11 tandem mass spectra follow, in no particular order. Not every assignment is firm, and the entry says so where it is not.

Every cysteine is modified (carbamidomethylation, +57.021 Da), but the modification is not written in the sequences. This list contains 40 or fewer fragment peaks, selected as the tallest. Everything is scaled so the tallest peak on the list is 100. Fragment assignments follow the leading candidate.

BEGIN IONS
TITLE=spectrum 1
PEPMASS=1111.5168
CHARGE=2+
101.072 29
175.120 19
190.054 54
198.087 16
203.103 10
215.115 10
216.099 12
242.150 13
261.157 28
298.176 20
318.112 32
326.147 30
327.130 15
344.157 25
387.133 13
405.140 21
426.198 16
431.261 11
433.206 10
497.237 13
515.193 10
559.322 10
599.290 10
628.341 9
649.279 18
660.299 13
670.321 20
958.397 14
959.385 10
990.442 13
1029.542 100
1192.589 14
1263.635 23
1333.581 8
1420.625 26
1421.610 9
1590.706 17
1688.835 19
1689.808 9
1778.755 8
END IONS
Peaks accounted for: y1+ +R = 175.120 | y3+ +EE = 433.206 | y5+ +TD = 649.279 | y8+ +NNL = 990.442 | y11+ +DEV = 1333.581 | y12+ +S = 1420.625 | y14+ +GL = 1590.706 | y16+ +GM = 1778.755 | b2+ +TT = 203.103 | b3-H2O+ = 298.176 | immonium Q = 101.072
Call: TTLQGMGLSDEVNNLTDEER (high)
PTMs: none
Molecular formula: C89H148N26O38S
Theoretical neutral mass: 2221.0169 Da
Backbone bonds with an ion: 9 of 19
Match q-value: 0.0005

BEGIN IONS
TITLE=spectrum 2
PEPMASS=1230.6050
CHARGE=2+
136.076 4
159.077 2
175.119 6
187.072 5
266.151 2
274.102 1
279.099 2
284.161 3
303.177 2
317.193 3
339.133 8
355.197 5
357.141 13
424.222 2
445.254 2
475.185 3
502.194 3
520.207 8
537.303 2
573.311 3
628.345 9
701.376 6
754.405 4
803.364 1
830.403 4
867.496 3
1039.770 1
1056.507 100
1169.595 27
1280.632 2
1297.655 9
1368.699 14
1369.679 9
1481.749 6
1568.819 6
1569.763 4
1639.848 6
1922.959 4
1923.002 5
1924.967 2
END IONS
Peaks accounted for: y1+ +R = 175.119 | y3+ +AA = 317.193 | y4+ +Q = 445.254 | y5+ +Q = 573.311 | y6+ +Q = 701.376 | y7+ +E = 830.403 | y9+ +PE = 1056.507 | y10+ +L = 1169.595 | y11+ +Q = 1297.655 | y12+ +A = 1368.699 | y14+ +SL = 1568.819 | y15+ +A = 1639.848 | y18+ +PSV = 1923.002 | b2+ +DA = 187.072 | b3+ +S = 274.102 | y11-NH3+ = 1280.632 | b4-H2O+ = 357.141 | b5-H2O+ = 520.207 | b8-H2O+ = 803.364 | a2+ = 159.077 | PSV-H2O internal = 266.151 | PSV internal = 284.161 | PSVA internal = 355.197 | immonium Y = 136.076
Call: DASTYPSVASLAQLPEEQQQAAR (very high)
PTMs: none
Molecular formula: C104H166N30O39
Theoretical neutral mass: 2459.1928 Da
Backbone bonds with an ion: 15 of 22
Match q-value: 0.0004

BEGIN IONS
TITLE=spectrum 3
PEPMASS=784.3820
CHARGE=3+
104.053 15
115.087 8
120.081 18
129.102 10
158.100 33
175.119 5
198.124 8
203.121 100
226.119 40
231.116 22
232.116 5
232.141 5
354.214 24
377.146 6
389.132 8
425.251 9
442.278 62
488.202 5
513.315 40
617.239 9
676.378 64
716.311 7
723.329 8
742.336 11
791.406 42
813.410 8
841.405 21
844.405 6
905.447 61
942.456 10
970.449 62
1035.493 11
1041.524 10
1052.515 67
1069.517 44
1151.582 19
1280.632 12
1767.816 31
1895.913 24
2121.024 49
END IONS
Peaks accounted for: y1+ +R = 175.119 | y2+ +G = 232.141 | y4+ +PL = 442.278 | y5+ +A = 513.315 | y6+ +Y = 676.378 | y7+ +D = 791.406 | y8+ +N = 905.447 | y9+ +F = 1052.515 | y10+ +V = 1151.582 | y11+ +E = 1280.632 | y15+ = 1767.816 | y16+ +K = 1895.913 | y18+ +PQ = 2121.024 | b2+ +MV = 231.116 | y4-NH3+ = 425.251 | y9-NH3+ = 1035.493 | a2+ = 203.121 | PQ-CO internal = 198.124 | PQ internal = 226.119 | PQK internal = 354.214 | FND internal = 377.146 | PMC internal = 389.132 | PMCV internal = 488.202 | PMCVE internal = 617.239 | PMCVEV internal = 716.311 | PQKPMC internal = 742.336 | immonium M = 104.053 | immonium F = 120.081
Call: MVPQKPMCVEVFNDYAPLGR (very high)
PTMs: only the fixed ones
Molecular formula: C104H163N27O29S3
Theoretical neutral mass: 2350.1272 Da
Backbone bonds with an ion: 13 of 19
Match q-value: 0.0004

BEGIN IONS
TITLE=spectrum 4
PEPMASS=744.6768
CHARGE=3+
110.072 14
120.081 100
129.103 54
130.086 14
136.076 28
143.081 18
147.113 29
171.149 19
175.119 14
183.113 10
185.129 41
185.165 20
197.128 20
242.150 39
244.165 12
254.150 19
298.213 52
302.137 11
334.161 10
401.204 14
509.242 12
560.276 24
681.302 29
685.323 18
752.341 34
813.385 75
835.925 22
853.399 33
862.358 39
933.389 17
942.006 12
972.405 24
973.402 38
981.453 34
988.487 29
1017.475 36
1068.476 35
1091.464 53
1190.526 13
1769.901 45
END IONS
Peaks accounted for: y1+ +K = 147.113 | y7+ = 681.302 | y8+ +A = 752.341 | y9+ +T = 853.399 | y11+ +GA = 981.453 | y12+ +S = 1068.476 | b7+ = 685.323 | b8+ +Q = 813.385 | b10+ +FG = 1017.475 | b10++ = 509.242 | y1-H2O+ = 129.103 | y1-NH3+ = 130.086 | b7-H2O++ = 334.161 | immonium F = 120.081
Call: RDPASSAQFGFSGATASSGESSK (high)
PTMs: none
Molecular formula: C92H142N28O37
Theoretical neutral mass: 2231.0091 Da
Backbone bonds with an ion: 9 of 22
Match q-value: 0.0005

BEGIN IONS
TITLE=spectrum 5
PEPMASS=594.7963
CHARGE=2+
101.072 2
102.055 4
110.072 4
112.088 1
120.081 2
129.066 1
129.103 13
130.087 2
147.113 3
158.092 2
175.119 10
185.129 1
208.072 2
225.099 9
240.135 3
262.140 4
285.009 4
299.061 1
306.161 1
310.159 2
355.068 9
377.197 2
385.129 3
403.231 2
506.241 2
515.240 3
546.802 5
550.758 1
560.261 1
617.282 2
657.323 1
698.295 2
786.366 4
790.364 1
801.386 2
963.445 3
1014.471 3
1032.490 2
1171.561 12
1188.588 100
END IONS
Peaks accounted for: y1+ +R = 175.119 | y3+ +VE = 403.231 | y6+ +EEE = 790.364 | y8+ +LE = 1032.490 | b5+ = 657.323 | b6+ +E = 786.366 | b8+ +VE = 1014.471 | y1-NH3+ = 158.092 | p+ = 1188.588 | immonium E = 102.055 | immonium R-NH3 = 112.088
Call: RLEEEEVER (high)
PTMs: none
Molecular formula: C48H81N15O20
Theoretical neutral mass: 1187.5782 Da
Backbone bonds with an ion: 5 of 8
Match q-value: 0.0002

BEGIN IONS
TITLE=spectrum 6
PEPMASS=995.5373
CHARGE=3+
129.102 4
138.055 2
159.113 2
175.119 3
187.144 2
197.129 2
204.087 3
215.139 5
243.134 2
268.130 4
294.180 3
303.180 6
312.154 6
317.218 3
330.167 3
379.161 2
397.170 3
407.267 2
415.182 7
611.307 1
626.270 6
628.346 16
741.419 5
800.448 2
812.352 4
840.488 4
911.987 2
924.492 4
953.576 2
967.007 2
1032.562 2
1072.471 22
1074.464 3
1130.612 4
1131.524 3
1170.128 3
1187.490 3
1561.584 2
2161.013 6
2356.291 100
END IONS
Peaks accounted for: y3+ +GIK = 317.218 | y3++ = 159.113 | y8+ = 800.448 | y24+ = 2356.291 | b2+ +LT = 215.139 | y1-H2O+ = 129.102 | y20-NH3++ = 967.007 | b2-H2O+ = 197.129 | b3-H2O+ = 294.180 | b6-H2O+ = 611.307 | a2+ = 187.144 | PVD internal = 312.154 | PPVI internal = 407.267 | PSTE internal = 415.182
Call: LTPSTEPPVIQGPAAVSTSTLHTAPVDGIK (low)

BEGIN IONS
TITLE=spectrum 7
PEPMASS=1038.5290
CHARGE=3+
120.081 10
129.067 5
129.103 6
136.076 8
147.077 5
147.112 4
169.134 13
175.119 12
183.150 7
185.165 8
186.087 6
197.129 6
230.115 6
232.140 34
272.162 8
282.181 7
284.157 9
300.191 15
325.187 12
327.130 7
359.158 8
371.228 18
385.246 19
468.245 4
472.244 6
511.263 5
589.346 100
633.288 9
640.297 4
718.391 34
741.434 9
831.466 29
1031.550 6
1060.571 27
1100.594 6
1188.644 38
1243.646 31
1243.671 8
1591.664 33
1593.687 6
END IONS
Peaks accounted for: y1+ +R = 175.119 | y2+ +G = 232.140 | y5+ +PFI = 589.346 | y6+ +E = 718.391 | y7+ +L = 831.466 | y9+ +TQ = 1060.571 | y11+ +GA = 1188.644 | b4+ = 359.158 | b5+ +I = 472.244 | b7-NH3+ = 640.297 | AG internal = 129.067 | NA internal = 186.087 | TQ internal = 230.115 | GLT internal = 272.162 | PIEQ internal = 468.245 | immonium F = 120.081
Call: GSVDINAGEGGLTSPIEQSLGATQLEPFIGR (high)
PTMs: none
Molecular formula: C134H217N37O48
Theoretical neutral mass: 3112.5677 Da
Backbone bonds with an ion: 9 of 30
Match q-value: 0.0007

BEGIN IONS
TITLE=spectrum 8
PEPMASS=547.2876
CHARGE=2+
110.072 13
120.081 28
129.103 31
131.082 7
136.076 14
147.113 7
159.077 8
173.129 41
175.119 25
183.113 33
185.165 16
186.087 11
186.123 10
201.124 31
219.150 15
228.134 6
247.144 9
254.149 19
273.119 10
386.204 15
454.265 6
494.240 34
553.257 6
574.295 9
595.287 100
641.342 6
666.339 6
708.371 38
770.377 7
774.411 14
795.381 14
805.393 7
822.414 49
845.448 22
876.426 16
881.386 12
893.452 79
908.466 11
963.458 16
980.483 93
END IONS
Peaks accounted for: y1+ +R = 175.119 | y4+ +STM = 494.240 | y5+ +T = 595.287 | y6+ +L = 708.371 | y7+ +N = 822.414 | y8+ +A = 893.452 | y9+ +S = 980.483 | b2+ +IS = 201.124 | b4+ +AN = 386.204 | y7-NH3+ = 805.393 | y8-NH3+ = 876.426 | y9-NH3+ = 963.458 | b2-H2O+ = 183.113 | b3-H2O+ = 254.149 | a2+ = 173.129 | SA-CO internal = 131.082 | SA internal = 159.077 | AN internal = 186.087 | NL internal = 228.134 | SAN internal = 273.119
Call: ISANLTSTMR (very high)
PTMs: none
Molecular formula: C44H80N14O16S
Theoretical neutral mass: 1092.5597 Da
Backbone bonds with an ion: 7 of 9
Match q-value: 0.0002

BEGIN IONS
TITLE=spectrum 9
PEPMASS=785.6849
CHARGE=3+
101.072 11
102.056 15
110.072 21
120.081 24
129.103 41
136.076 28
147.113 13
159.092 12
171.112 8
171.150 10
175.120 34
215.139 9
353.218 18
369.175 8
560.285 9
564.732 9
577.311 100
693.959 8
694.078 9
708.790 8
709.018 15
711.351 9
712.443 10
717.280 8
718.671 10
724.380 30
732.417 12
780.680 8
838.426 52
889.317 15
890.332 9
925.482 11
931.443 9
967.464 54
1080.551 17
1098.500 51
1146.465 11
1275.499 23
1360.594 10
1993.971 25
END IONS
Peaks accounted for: y1+ +R = 175.120 | y5+ = 577.311 | y6+ +F = 724.380 | y7+ +N = 838.426 | y8+ +E = 967.464 | y9+ +L = 1080.551 | b6+ = 717.280 | b10+ = 1146.465 | b11+ +E = 1275.499 | y5-NH3+ = 560.285 | b10-H2O++ = 564.732 | immonium E = 102.056 | immonium F = 120.081
Call: SDNREDGDKEELENFPFSAR (high)
PTMs: none
Molecular formula: C98H147N29O39
Theoretical neutral mass: 2354.0411 Da
Backbone bonds with an ion: 8 of 19
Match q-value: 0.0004

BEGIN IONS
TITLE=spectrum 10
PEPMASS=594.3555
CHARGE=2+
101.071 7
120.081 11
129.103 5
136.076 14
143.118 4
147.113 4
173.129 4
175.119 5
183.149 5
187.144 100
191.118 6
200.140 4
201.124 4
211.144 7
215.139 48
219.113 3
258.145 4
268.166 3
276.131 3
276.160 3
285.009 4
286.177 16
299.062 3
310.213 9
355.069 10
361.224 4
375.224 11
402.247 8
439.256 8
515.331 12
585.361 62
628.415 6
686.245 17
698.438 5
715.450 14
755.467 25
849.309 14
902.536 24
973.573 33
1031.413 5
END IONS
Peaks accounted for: y1+ +K = 147.113 | y3+ +VE = 375.224 | y5+ +PI = 585.361 | y7+ +GI = 755.467 | y8+ +F = 902.536 | y9+ +A = 973.573 | b2+ +TL = 215.139 | b3+ +A = 286.177 | y1-H2O+ = 129.103 | y2-H2O+ = 258.145 | b3-H2O+ = 268.166 | a2+ = 187.144 | IP-CO internal = 183.149 | AF-CO internal = 191.118 | IP internal = 211.144 | AF internal = 219.113 | PIV internal = 310.213 | PIVE internal = 439.256 | immonium F = 120.081
Call: TLAFGIPIVEK (very high)
PTMs: none
Molecular formula: C57H94N12O15
Theoretical neutral mass: 1186.6962 Da
Backbone bonds with an ion: 6 of 10
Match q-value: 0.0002

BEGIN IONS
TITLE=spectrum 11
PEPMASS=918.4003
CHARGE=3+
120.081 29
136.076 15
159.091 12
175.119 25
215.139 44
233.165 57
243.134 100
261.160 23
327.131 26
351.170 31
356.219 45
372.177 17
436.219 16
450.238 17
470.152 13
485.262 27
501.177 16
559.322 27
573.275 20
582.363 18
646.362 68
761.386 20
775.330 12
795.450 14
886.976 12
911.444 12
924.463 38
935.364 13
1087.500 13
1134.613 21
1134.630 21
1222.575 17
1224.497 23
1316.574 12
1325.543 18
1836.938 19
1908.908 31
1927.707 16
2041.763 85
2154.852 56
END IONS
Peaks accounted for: y1+ +R = 175.119 | y4+ +SSS = 436.219 | y5+ +H = 573.275 | y7+ +SD = 775.330 | y8+ +C = 935.364 | y11+ +TTS = 1224.497 | y12+ +T = 1325.543 | y18+ = 2041.763 | y19+ +L = 2154.852 | b2+ +LE = 243.134 | b3+ +L = 356.219 | b4+ +E = 485.262 | a2+ = 215.139 | ELE internal = 372.177
Call: LELELLNDDEDQTTTSCSDHSSSR at M+1 (high)
PTMs: only the fixed ones
Molecular formula: C108H174N32O50S
Theoretical neutral mass: 2751.1777 Da
Backbone bonds with an ion: 12 of 23

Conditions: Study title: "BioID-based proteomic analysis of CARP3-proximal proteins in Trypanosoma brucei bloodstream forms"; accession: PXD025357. Derived from Trypanosoma brucei. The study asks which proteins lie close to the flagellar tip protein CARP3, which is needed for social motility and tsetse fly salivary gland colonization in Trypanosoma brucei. Digestion enzyme: trypsin. Mass spectrometer: Q Exactive. Charge deconvolution was applied to those fragments whose charge was readable.